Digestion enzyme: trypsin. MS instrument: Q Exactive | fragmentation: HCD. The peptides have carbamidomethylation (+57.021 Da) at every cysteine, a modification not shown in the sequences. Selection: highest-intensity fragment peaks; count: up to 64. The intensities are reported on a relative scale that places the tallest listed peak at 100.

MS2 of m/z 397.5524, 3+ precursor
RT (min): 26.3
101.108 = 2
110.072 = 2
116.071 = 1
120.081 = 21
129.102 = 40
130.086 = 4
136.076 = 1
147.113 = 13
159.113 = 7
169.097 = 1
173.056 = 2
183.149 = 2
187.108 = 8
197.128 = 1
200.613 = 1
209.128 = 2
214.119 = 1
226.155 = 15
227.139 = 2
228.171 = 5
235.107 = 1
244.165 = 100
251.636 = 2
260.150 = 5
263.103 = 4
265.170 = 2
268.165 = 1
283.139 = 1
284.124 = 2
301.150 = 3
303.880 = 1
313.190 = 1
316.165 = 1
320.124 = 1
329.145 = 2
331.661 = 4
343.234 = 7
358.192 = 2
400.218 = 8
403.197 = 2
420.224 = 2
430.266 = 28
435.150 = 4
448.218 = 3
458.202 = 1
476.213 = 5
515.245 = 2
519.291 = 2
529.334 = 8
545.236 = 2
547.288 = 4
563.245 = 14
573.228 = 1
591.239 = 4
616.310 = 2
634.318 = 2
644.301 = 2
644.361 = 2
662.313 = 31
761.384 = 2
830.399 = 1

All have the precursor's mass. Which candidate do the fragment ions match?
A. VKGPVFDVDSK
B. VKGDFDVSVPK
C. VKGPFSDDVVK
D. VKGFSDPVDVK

VKGDFDVSVPK, choice B. Per candidate, the matched b and y ions number 2 for A, 14 for B, 2 for C and 5 for D.

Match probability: 0.99
Fragment ions:
| m/z | ion |
|---|---|
| 101.108 | imm. K |
| 120.081 | imm. F |
| 129.102 | y1-H2O |
| 130.086 | y1-NH3 |
| 147.113 | y1 |
| 159.113 | int(VS-CO) |
| 169.097 | int(VS-H2O) |
| 173.056 | int(GD) |
| 187.108 | int(VS) |
| 197.128 | int(VP) |
| 200.613 | b4²⁺ |
| 226.155 | y2-H2O |
| 227.139 | y2-NH3 |
| 228.171 | b2 |
| 235.107 | int(DF-CO) |
| 244.165 | y2 |
| 263.103 | int(DF) |
| 265.170 | y5²⁺ |
| 268.165 | b3-NH3 |
| 301.150 | int(KGD) |
| 320.124 | int(GDF) |
| 331.661 | b6²⁺ |
| 343.234 | y3 |
| 400.218 | b4 |
| 430.266 | y4 |
| 435.150 | int(GDFD) |
| 448.218 | int(KGDF) |
| 519.291 | a5 |
| 529.334 | y5 |
| 547.288 | b5 |
| 634.318 | a6 |
| 644.301 | b6-H2O |
| 644.361 | y6 |
| 662.313 | b6 |
| 761.384 | b7 |
| 830.399 | b8-H2O |